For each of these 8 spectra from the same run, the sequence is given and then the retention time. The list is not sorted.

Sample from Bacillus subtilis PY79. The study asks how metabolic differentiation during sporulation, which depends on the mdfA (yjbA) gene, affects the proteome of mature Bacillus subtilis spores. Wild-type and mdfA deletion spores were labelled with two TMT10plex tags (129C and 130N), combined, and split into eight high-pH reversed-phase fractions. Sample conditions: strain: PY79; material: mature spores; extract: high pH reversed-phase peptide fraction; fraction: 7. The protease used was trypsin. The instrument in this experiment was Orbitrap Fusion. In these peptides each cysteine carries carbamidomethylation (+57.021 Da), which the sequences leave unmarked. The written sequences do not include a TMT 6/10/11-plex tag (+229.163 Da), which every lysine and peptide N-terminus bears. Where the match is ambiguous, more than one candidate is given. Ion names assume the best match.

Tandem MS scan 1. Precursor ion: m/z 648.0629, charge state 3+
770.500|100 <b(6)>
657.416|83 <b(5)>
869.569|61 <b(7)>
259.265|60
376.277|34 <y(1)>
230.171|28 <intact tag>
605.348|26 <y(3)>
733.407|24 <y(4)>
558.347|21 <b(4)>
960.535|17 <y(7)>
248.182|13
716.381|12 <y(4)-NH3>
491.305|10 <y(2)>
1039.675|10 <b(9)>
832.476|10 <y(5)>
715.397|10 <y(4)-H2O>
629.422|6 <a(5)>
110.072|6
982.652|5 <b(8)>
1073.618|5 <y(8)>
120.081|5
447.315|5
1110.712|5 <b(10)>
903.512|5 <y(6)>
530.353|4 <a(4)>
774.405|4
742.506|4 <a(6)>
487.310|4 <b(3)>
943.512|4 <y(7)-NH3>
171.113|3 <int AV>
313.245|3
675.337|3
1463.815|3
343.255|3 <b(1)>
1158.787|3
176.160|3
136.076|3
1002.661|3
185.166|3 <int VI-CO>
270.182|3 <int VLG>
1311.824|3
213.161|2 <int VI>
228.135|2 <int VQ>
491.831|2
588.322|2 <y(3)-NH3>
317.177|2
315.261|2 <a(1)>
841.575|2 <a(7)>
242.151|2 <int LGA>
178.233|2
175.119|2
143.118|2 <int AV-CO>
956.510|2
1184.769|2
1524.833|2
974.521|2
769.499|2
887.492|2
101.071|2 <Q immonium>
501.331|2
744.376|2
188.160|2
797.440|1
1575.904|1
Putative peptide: LGSAVIVLGAVQNDK
Est. probability: 0.99
Lower-ranked matches: none close
Eluted at 83.8 min

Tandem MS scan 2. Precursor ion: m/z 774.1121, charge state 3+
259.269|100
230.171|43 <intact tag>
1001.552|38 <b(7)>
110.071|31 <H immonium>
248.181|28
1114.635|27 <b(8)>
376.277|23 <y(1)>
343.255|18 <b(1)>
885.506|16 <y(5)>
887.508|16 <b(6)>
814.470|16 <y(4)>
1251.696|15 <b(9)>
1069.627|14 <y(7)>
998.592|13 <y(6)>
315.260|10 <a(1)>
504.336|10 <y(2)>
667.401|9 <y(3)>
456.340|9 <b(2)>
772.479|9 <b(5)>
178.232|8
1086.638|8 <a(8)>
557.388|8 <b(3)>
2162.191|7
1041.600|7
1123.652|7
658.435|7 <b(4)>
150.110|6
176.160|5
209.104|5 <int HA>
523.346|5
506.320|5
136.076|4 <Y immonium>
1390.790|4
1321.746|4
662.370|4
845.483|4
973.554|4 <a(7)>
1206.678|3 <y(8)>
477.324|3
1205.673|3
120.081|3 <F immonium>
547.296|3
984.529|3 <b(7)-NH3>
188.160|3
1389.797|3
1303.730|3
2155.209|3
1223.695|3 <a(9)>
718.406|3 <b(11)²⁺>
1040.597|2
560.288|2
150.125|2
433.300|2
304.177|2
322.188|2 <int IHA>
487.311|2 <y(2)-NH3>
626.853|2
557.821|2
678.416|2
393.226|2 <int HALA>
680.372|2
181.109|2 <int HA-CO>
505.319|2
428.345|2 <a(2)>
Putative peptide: LITTNDNIHALAFYQK
Est. probability: 0.90
Lower-ranked matches: none close
Eluted at 76.6 min

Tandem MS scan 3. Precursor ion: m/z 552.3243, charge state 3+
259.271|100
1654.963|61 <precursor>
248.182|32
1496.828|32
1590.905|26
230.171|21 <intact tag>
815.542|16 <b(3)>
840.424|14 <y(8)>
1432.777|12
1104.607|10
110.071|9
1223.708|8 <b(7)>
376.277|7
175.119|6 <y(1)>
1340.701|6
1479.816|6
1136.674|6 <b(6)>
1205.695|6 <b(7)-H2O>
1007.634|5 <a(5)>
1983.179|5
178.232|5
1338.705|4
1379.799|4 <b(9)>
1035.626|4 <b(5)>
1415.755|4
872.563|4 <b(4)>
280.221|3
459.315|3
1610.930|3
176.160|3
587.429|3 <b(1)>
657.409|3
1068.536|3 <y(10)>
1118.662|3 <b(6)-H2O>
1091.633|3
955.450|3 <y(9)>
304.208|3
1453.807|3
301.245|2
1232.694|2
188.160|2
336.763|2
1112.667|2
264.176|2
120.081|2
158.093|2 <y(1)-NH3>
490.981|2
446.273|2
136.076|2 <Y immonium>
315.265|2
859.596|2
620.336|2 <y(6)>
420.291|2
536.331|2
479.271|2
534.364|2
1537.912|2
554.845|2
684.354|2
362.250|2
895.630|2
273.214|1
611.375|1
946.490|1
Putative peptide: KIDGYTSVGTR
Est. probability: 0.99
Lower-ranked matches: none close
Eluted at 36.8 min

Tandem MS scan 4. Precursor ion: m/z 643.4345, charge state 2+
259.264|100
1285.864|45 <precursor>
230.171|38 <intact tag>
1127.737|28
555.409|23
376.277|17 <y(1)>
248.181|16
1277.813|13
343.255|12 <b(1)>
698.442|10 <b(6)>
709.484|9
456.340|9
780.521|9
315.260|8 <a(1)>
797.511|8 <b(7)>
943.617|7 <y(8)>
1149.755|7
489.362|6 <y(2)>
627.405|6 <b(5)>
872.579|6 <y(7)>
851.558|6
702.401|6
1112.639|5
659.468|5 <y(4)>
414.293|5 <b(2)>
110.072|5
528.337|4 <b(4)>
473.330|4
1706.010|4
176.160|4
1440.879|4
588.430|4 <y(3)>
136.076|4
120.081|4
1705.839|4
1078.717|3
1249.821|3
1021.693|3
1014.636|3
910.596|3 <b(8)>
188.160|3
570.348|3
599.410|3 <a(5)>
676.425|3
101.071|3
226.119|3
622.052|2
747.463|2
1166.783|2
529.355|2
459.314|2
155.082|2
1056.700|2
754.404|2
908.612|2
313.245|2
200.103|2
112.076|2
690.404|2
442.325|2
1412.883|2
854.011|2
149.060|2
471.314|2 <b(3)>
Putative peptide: LAGGVAVIK
Est. probability: 0.99
Lower-ranked matches: none close
Eluted at 62.7 min

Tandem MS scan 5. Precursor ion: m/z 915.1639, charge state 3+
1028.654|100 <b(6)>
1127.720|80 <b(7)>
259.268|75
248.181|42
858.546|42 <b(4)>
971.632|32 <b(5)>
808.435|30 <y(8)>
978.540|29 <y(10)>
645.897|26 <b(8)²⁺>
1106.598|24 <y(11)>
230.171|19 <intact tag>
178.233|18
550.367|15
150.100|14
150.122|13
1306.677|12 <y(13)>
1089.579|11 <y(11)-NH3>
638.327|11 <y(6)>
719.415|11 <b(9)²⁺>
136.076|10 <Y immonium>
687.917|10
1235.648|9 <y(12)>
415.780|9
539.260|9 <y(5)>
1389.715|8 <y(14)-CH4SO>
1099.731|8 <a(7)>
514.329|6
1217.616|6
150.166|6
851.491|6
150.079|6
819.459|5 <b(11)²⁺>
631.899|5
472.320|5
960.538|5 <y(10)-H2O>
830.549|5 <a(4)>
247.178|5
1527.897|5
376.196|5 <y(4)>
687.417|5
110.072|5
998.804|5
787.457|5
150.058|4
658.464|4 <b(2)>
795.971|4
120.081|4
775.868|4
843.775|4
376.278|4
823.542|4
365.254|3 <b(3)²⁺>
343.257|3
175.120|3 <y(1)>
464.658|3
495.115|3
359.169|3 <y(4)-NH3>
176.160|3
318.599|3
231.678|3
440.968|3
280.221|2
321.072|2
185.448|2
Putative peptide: KAAELGVYM[Oxidation]AEQGIGLVYGGSR
Est. probability: 0.99
Lower-ranked matches: none close
Eluted at 76.3 min

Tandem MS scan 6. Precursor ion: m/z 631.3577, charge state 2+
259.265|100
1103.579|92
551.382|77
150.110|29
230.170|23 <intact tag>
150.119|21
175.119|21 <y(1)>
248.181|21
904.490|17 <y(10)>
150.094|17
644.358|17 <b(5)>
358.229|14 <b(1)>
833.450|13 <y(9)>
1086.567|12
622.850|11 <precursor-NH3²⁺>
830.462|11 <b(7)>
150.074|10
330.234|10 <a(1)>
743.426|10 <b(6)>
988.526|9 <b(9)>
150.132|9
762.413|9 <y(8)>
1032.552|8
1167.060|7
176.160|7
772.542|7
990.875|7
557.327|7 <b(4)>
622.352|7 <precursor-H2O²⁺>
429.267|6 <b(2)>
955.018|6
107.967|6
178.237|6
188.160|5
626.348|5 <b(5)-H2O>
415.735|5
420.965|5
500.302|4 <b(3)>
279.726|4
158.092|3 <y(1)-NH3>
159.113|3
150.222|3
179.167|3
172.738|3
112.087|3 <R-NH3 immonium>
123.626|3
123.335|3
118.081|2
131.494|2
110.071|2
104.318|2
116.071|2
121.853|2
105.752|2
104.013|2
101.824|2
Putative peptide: QAAGSVSASVR
Est. probability: 0.99
Lower-ranked matches: none close
Eluted at 22.1 min

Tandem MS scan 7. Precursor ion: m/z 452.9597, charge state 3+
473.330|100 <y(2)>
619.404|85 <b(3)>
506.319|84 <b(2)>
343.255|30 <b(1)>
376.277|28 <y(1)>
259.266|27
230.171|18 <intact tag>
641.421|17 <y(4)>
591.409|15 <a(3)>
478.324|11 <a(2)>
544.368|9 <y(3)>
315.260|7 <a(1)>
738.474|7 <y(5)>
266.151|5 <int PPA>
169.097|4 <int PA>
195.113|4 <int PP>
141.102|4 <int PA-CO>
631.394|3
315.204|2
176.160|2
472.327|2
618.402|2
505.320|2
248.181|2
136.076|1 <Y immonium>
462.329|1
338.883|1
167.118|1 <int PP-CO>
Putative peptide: LYIPPAPK
Est. probability: 0.99
Lower-ranked matches: none close
Eluted at 64.8 min

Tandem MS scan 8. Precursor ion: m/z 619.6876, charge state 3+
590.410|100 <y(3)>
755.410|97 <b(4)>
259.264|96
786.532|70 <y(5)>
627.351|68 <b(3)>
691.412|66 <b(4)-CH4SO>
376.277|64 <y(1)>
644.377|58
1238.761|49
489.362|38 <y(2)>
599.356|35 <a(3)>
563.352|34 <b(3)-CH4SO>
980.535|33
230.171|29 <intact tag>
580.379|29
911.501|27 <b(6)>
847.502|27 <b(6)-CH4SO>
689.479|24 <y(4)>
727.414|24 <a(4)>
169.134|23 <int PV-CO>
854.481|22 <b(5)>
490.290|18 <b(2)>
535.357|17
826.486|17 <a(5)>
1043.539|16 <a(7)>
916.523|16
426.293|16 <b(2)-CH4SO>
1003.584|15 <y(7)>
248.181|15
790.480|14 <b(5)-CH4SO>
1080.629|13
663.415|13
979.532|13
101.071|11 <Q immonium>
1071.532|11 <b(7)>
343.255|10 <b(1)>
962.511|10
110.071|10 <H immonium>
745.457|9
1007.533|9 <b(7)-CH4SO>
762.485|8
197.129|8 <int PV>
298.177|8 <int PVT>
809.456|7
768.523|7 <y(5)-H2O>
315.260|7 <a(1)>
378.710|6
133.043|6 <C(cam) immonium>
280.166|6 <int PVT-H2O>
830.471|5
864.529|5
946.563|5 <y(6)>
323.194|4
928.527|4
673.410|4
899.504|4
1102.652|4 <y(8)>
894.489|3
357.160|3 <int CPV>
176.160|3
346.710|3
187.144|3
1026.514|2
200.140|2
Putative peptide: LM[Oxidation]HQVGCPVTIK
Est. probability: 0.99
Lower-ranked matches: none close
Eluted at 46.6 min